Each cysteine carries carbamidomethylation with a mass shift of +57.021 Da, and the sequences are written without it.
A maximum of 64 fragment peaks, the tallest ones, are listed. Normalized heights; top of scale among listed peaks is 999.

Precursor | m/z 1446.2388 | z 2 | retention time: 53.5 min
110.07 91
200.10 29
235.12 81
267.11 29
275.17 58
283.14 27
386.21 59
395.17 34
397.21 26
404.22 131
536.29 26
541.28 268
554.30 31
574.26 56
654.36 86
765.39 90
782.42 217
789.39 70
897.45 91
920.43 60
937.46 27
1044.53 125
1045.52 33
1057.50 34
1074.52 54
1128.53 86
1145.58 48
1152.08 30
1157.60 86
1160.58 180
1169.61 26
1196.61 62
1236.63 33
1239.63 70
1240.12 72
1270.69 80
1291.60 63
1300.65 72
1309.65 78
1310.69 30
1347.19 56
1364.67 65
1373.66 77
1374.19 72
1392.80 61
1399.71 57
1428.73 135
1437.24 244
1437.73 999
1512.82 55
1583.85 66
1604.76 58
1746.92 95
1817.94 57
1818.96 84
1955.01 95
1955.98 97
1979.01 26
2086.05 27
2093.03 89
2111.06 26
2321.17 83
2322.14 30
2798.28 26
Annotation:
- y3 +GAK, 275.17
- y4 +E, 404.22
- y5 +H, 541.28
- y6 +L, 654.36
- y7 +Q, 782.42
- y8 +D, 897.45
- y9 +F, 1044.53
- y10 +L, 1157.60
- y11 +L, 1270.69
- y12 +E, 1399.71
- y13 +L, 1512.82
- y14 +A, 1583.85
- y15 +Y, 1746.92
- y16 +A, 1817.94
- y17 +H, 1955.01
- y18 +M, 2086.05
- y20++ +PH, 1160.58
- y22++ +SA, 1239.63
- b2 +QA, 200.10
- b9, 937.46
- b10 +H, 1074.52
- y4-H2O, 386.21
- y7-NH3, 765.39
- y20-NH3++, 1152.08
- b3-H2O, 283.14
- b4-NH3, 397.21
- b6-H2O, 554.30
- b8-NH3, 789.39
- b9-NH3, 920.43
- b10-NH3, 1057.50
- b11-NH3, 1128.53
- b12-NH3, 1291.60
- b15-NH3, 1604.76
- b19-NH3, 2093.03
- b23-NH3++, 1300.65
- b25-NH3++, 1364.67
- p-H2O++, 1437.24
- p-NH3++, 1437.73
- internal PH, 235.12
- internal HE, 267.11
- internal HEGA, 395.17
- internal PHMHA, 574.26
- Imm-H, 110.07
Peptide: QATISAPHMHAYALELLFDQLHEGAK
P(correct): 99%
Formula: C130H199N35O38S
Monoisotopic mass: 2890.4436 Da
Error: +6.7 ppm
Backbone bonds with an ion: 19 of 25
Source protein: Protein-L-isoaspartate(D-aspartate) O-methyltransferase (PCMT1, P22061)
Protein positions: 56-81
Organism: Homo sapiens
Order not fixed by the main ion series: Q1-A2, T3-I4, S5-A6, P7-H8, G24-K26

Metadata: Organism(s): Homo sapiens. Fragmentation used: HCD.